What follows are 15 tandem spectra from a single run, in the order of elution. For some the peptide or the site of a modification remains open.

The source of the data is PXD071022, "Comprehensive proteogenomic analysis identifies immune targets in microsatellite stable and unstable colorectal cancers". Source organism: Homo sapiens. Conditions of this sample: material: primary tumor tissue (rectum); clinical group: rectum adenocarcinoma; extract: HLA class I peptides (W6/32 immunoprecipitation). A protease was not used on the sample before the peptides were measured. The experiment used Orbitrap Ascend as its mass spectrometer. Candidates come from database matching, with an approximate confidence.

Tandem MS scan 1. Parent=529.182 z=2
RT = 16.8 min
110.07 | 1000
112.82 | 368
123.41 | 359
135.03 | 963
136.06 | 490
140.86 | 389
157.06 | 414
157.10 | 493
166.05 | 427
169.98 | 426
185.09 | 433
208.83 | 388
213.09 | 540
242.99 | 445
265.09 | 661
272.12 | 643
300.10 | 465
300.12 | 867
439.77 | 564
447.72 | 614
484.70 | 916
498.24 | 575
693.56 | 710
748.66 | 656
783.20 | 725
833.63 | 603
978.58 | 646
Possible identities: no peptide assigned
Observed mass: 1056.349 Da

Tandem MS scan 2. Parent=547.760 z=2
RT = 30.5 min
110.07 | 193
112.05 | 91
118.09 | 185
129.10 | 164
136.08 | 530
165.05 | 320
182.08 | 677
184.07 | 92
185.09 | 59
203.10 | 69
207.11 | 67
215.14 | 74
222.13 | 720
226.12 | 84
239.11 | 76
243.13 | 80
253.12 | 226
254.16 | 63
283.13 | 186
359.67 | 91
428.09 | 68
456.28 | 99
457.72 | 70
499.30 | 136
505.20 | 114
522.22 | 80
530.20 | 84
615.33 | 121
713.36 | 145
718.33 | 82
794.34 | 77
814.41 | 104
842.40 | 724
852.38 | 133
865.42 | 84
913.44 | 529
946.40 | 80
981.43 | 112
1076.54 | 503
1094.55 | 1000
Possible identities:
* LENREAEAY (probable)
Elemental formula: C46H71N13O18
Theoretical neutral mass: 1093.5040 Da
Bonds covered: 5 of 8
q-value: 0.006
Organism: Homo sapiens
Observed mass: 1093.505 Da
Assignments: 842.40: b7 | 182.08: y1 | 136.08: Imm-Y | 913.44: b8 | 253.12: y2 | 713.36: b6 | 852.38: y7 | 981.43: y8 | 814.41: a7 | 243.13: b2 | 215.14: a2

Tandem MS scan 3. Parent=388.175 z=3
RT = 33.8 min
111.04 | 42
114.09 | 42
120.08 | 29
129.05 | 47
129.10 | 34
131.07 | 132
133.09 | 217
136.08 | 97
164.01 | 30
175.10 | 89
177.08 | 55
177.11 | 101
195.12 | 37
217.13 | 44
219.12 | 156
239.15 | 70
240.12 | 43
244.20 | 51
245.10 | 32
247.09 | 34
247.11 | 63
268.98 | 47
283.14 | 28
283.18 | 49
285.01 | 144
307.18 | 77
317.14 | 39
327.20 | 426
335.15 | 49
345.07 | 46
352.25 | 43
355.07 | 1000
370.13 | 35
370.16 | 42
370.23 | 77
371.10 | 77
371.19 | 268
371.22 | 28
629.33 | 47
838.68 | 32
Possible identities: no confident match
Observed mass: 1161.503 Da

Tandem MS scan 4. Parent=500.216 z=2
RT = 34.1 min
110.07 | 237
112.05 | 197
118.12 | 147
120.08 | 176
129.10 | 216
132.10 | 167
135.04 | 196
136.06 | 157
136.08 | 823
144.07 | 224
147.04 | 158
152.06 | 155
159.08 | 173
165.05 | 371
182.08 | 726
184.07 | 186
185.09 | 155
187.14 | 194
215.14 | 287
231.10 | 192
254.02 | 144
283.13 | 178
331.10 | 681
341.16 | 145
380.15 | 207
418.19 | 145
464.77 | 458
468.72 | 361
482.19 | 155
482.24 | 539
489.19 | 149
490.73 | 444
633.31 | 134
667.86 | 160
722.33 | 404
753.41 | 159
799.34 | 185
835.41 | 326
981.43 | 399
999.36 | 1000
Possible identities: unknown
Observed mass: 998.417 Da

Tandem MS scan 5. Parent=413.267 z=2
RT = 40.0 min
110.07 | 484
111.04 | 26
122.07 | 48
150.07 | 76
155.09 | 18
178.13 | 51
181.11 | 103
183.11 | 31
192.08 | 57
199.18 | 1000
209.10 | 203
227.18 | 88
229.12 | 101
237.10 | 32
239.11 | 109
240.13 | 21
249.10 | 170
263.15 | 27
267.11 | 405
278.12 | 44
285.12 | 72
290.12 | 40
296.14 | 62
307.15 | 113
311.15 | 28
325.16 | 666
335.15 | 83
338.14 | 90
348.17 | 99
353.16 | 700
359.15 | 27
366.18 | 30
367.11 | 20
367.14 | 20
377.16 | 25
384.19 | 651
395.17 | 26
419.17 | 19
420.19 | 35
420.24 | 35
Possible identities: none found
Observed mass: 824.519 Da

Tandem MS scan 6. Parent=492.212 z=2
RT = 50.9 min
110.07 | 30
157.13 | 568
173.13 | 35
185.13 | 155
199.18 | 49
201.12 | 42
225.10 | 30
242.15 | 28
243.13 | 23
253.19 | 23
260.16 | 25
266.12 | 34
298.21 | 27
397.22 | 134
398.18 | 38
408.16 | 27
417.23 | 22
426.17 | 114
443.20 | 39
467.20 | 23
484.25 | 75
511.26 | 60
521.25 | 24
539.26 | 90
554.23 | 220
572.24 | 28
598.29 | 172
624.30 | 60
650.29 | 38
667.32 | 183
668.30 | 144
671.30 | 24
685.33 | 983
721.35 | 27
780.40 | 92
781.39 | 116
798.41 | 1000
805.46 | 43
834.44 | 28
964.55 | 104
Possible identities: none found
Observed mass: 982.409 Da
Seems to contain ions of: ALISNSHQL (2+, m/z 491.77): 185.13: b2 | 260.16: y2 | 298.21: b3 | 397.22: y3 | 484.25: y4 | 598.29: y5 | 685.33: y6 | 798.41: y7

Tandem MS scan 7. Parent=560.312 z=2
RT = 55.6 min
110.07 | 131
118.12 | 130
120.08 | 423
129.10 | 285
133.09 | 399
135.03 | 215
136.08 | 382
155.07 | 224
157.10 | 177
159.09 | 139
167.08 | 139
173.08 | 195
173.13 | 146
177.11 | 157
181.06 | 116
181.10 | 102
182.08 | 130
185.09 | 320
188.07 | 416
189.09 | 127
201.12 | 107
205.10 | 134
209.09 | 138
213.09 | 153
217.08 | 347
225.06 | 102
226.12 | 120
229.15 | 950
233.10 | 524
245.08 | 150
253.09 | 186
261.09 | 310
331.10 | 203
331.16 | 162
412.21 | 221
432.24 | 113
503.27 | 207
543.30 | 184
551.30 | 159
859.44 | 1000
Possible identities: no reliable match
Observed mass: 1118.609 Da

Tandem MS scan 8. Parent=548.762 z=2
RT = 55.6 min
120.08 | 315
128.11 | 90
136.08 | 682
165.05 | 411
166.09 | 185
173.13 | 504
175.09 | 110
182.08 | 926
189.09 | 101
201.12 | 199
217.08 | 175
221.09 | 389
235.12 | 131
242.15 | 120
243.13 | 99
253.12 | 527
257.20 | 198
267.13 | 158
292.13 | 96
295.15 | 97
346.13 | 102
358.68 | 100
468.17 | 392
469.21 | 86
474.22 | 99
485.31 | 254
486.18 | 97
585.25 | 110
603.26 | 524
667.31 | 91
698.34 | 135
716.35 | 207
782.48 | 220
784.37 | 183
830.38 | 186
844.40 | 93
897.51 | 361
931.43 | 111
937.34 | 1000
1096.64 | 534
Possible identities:
* DTLDASLQSF (probable)
Elemental formula: C47H73N11O19
Theoretical neutral mass: 1095.5084 Da
Bonds covered: 5 of 9
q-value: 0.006
Organism: Homo sapiens
Observed mass: 1095.509 Da
Assignments: 253.12: y2 | 603.26: b6 | 120.08: Imm-F | 716.35: b7 | 166.09: y1 | 217.08: b2 | 698.34: b7-H2O | 585.25: b6-H2O | 189.09: a2 | 844.40: b8

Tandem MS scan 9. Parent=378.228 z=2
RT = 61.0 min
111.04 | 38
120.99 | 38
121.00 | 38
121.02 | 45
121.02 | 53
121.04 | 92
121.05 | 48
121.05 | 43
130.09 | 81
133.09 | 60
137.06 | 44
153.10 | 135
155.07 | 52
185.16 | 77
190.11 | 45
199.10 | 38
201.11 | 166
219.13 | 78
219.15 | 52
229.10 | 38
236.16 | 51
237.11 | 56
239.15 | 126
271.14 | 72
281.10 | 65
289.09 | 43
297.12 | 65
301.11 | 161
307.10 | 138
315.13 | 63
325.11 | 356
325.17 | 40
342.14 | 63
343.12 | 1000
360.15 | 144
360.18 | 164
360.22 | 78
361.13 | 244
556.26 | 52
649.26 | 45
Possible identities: no confident match
Observed mass: 754.441 Da

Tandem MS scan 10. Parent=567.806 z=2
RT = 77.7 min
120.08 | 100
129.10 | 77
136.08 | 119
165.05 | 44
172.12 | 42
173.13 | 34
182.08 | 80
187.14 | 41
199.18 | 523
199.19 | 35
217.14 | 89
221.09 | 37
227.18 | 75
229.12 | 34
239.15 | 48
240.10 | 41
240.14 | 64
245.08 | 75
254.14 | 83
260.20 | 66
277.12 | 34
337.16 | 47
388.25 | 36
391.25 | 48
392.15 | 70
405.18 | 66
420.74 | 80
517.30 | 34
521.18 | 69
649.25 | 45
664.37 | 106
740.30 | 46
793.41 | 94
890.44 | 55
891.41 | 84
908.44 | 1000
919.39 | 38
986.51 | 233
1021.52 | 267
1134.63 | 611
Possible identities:
* IIDEFEQKL (confident)
Elemental formula: C52H83N11O17
Theoretical neutral mass: 1133.5968 Da
Bonds covered: 7 of 8
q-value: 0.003
Organism: Homo sapiens
Observed mass: 1133.597 Da
Assignments: 908.44: y7 | 199.18: a2 | 1021.52: y8 | 664.37: y5 | 120.08: Imm-F | 793.41: y6 | 891.41: y7-NH3 | 227.18: b2 | 245.08: internal DE | 392.15: internal DEF | 260.20: y2 | 405.18: internal FEQ | 388.25: y3 | 229.12: internal ID | 277.12: internal EF | 517.30: y4

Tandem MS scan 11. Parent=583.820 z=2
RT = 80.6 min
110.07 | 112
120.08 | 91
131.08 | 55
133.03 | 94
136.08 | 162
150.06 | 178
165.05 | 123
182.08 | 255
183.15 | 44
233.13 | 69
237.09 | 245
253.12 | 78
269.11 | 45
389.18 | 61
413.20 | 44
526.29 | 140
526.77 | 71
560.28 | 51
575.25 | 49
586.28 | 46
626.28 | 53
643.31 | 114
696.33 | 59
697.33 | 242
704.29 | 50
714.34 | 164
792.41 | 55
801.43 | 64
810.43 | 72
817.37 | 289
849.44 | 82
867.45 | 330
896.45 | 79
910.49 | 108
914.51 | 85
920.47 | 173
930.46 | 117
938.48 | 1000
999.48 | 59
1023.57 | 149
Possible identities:
* HPDPLHLGALP (probable)
Elemental formula: C54H83N15O14
Theoretical neutral mass: 1165.6244 Da
Bonds covered: 6 of 10
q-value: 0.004
Organism: Homo sapiens
Observed mass: 1165.625 Da
Assignments: 938.48: b9 | 867.45: b8 | 697.33: b6 | 920.47: b9-H2O | 526.29: b10++ | 110.07: Imm-H | 910.49: a9 | 914.51: y9-H2O | 849.44: b8-H2O | 810.43: b7 | 792.41: b7-H2O | 560.28: b5

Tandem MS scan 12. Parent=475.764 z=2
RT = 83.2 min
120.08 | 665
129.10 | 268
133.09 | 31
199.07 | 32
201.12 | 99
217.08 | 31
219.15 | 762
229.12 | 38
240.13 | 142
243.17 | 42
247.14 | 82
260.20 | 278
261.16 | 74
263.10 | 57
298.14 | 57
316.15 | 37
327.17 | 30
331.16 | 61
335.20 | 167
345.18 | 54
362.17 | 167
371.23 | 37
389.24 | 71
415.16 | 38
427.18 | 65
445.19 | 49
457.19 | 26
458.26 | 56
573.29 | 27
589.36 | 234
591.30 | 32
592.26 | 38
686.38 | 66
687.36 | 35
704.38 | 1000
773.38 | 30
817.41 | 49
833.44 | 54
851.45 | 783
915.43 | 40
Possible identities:
* VFDLSEKL (probable)
Elemental formula: C44H71N9O14
Theoretical neutral mass: 949.5120 Da
Bonds covered: 5 of 7
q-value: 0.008
Organism: Homo sapiens
Observed mass: 949.513 Da
Assignments: 704.38: y6 | 851.45: y7 | 219.15: a2 | 120.08: Imm-F | 260.20: y2 | 589.36: y5 | 362.17: b3 | 201.12: internal LS | 247.14: b2 | 389.24: y3 | 686.38: y6-H2O | 263.10: internal FD | 298.14: internal DLS-H2O | 458.26: y4-H2O | 833.44: y7-H2O | 345.18: internal SEK | 445.19: internal DLSE | 243.17: y2-NH3 | 229.12: internal DL | 316.15: internal DLS | 371.23: y3-H2O | 199.07: internal SE-H2O | 217.08: internal SE | 327.17: internal SEK-H2O

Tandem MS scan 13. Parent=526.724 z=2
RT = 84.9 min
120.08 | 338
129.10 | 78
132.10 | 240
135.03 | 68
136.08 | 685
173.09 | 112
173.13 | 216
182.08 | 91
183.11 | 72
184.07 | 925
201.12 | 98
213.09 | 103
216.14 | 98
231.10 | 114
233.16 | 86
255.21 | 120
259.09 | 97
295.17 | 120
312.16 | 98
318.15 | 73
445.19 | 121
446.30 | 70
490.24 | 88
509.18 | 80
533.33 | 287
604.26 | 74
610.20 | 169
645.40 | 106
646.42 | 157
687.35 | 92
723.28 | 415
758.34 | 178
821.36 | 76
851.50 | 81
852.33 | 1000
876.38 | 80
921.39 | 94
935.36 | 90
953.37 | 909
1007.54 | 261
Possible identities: unidentified
Observed mass: 1051.433 Da

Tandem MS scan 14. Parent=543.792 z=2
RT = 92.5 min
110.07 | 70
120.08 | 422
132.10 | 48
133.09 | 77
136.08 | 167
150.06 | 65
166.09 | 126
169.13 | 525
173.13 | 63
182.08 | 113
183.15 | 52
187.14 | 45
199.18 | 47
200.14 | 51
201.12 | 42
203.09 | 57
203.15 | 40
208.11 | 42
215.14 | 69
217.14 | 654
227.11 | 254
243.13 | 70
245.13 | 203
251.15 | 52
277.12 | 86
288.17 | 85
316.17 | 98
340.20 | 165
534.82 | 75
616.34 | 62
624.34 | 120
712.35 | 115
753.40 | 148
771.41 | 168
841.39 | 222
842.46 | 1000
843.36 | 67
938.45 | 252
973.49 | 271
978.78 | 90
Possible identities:
* IMAFNGIIHA (confident)
Elemental formula: C50H79N13O12S
Theoretical neutral mass: 1085.5692 Da
Bonds covered: 6 of 9
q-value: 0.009
Organism: Homo sapiens
Observed mass: 1085.569 Da
Assignments: 842.46: y8 | 217.14: a2 | 120.08: Imm-F | 973.49: y9 | 227.11: y2 | 245.13: b2 | 771.41: y7 | 340.20: y3 | 624.34: y6 | 316.17: b3 | 288.17: a3 | 110.07: Imm-H | 203.09: internal MA | 251.15: internal IH

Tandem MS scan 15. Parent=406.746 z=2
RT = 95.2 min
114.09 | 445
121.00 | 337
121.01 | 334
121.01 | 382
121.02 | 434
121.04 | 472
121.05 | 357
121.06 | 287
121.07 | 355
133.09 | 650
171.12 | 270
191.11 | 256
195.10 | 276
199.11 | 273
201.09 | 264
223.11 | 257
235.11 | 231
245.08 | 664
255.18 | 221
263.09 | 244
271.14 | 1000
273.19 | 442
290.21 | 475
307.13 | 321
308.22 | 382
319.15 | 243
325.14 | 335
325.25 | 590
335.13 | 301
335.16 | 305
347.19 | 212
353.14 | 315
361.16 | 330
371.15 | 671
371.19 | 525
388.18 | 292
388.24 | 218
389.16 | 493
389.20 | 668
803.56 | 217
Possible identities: unknown
Observed mass: 811.477 Da